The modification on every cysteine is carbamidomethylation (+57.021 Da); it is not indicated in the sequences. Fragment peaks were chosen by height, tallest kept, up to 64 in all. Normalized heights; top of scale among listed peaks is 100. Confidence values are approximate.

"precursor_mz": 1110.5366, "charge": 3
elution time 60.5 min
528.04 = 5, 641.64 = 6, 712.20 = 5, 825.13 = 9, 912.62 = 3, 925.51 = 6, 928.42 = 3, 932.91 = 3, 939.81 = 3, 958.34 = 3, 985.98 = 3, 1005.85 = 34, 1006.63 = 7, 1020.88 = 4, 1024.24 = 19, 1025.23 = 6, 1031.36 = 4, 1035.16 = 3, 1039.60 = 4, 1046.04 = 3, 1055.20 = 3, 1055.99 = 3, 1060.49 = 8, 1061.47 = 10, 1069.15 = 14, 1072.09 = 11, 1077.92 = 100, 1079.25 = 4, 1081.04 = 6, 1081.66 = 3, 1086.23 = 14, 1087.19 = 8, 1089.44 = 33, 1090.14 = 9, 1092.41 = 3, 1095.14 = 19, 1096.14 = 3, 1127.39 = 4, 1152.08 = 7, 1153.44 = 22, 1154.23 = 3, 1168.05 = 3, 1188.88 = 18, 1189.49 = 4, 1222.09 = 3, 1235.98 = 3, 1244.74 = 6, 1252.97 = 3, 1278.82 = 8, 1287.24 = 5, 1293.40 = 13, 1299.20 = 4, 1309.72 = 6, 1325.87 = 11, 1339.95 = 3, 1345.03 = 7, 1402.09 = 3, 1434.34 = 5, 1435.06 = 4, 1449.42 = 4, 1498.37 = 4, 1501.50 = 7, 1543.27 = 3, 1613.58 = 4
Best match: (+42.01)-ADEVALALQAAGS(+79.97)PSAAAAMEAASQPADEPLRK (fair, 80%); (+42.01)-ADEVALALQAAGSPSAAAAMEAAS(+79.97)QPADEPLRK (speculative, 5%); (+42.01)-ADEVALALQAAGSPS(+79.97)AAAAMEAASQPADEPLRK (speculative, 5%)
Too few site-determining ions to place the modification firmly.
Protein: NAD-dependent protein deacetylase sirtuin-1 (Sirt1, Q923E4)
Precursor neutral mass: 3328.588 Da
Ions assigned for the first candidate: 641.64 is y12^2; 1613.58 is y15; 1005.85 is y20^2; 1089.44 is y21^2; 1153.44 is y23^2; 1188.88 is y24^2; 1252.97 is y25^2; 528.04 is b5; 712.20 is b7; 825.13 is b8; 1069.15 is y22-H3PO4^2; 1086.23 is b23-H2O^2; 1090.14 is b24-H3PO4^2; 1543.27 is b32-H3PO4^2; 1024.24 is b10 or b21^2; 1095.14 is b23^2 or b11; 1077.92 is parent-H3PO4^3

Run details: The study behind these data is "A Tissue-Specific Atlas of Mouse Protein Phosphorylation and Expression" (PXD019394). Organism(s): Mus musculus. The sample: run type: fraction series; material: testis; extract: phosphopeptides, SCX-IMAC enrichment; fraction: 4. The protease used was trypsin. The peptide ions were fragmented by CID; the mass spectrometer was LTQ Orbitrap. Fragment tolerance: 0.5 m/z.